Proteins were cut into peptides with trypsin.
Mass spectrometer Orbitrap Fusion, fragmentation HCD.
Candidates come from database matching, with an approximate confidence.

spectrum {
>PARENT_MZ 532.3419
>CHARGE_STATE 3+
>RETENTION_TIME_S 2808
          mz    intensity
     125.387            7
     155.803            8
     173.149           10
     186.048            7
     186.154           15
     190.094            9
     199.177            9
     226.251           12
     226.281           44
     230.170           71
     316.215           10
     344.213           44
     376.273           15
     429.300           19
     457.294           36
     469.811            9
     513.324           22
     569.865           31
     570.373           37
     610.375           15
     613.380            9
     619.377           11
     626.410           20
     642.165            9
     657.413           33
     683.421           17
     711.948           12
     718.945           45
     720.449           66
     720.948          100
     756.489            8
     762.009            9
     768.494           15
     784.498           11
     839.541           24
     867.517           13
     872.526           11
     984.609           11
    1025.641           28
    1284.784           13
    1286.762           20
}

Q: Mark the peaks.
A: 376.273 y1, 1025.641 y4, 513.324 y4^2+, 569.865 y5^2+, 626.410 y6^2+, 344.213 b1, 457.294 b2, 570.373 b3, 610.375 b6^2+, 316.215 a1, 429.300 a2, 230.170 cleaved tag

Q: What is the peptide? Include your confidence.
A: (tmt)-NLLEK(tmt)YK(tmt)
How sure: 95%
Next best: -

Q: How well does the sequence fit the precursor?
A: The theoretical m/z is 532.3427, which gives an error of -1.5 ppm.

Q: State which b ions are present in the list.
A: b1, b2, b3 and b6.